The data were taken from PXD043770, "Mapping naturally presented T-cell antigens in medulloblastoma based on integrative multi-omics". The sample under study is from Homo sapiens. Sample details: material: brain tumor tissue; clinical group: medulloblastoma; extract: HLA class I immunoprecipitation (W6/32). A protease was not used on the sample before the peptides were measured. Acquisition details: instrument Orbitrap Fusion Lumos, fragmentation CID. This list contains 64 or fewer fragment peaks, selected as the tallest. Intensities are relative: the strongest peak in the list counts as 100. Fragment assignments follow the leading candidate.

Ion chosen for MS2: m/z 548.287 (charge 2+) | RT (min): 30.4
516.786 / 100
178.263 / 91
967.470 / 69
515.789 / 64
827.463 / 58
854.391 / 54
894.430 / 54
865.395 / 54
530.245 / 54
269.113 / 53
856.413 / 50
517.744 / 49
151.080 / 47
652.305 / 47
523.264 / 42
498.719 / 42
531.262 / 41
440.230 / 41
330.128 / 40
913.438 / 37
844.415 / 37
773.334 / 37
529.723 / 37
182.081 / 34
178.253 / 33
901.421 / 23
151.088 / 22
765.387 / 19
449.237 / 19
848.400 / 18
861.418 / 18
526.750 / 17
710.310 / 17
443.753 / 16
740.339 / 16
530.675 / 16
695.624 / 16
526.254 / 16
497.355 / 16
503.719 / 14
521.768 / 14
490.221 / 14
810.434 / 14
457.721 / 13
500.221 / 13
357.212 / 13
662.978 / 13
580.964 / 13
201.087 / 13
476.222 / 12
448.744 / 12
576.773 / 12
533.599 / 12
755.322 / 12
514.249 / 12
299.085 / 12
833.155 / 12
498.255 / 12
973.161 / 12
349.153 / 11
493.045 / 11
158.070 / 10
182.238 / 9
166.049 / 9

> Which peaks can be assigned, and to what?
182.081 is y1 +Y; 269.113 is y2 +S; 854.391 is y7; 967.470 is y8 +L; 357.212 is b3 +KLD; 827.463 is b7; 810.434 is b7-NH3; 448.744 is b8-H2O++; 449.237 is b8-NH3++

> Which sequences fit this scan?
KLDKDNLSY (0.99)
Likely also present: AEELERQGY (2+), giving 201.087 is b2; 330.128 is b3; 523.264 is y4; 652.305 is y5; 765.387 is y6; 856.413 is b7; 894.430 is y7; 913.438 is b8